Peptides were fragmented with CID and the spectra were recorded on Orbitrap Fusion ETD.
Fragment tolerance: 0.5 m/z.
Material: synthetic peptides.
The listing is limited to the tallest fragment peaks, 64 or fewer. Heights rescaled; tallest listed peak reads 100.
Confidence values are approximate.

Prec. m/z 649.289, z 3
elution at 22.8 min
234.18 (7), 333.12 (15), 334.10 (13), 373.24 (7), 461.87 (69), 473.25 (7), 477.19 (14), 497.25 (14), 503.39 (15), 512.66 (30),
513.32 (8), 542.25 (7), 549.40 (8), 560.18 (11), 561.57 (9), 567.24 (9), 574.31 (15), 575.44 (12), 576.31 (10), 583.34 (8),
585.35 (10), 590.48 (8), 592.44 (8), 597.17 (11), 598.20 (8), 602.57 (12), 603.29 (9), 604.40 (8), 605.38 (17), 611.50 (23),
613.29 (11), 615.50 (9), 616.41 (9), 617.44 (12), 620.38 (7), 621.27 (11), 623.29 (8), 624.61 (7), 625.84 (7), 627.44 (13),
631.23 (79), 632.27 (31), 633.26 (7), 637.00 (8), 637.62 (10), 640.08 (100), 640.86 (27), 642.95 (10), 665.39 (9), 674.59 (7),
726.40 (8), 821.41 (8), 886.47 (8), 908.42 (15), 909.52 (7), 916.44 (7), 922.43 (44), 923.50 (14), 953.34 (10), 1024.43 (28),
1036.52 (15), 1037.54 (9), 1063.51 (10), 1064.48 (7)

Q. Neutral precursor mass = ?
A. 1944.845 Da, calculated as (m/z − 1.00728) × 3.

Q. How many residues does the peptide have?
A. 17 residues.

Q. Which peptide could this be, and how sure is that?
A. VHQDASEGEAPVQM(+15.99)EFR (prob. 90%)

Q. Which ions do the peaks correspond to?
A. y(7)++ at 461.87; y(7) at 922.43; b(10)++ at 512.66; b(10) at 1024.43; b(9)++ at 477.19; y(7) isotope at 923.50; y(8)++ at 497.25; b(6)-NH3 at 621.27; b(9) at 953.34; b(11)++ or y(9)++ at 561.57; b(16)++ at 886.47; y(10)++ at 590.48; y(5) at 726.40; b(6)-H2O at 620.38

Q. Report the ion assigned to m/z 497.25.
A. The peak at m/z 497.25 is the ion y(8)++, which here means the last 8 residues (APVQMEFR), charge 2+.

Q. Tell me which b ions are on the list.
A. b9, b10 and b16.

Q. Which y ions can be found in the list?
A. y5, y7, y8 and y10.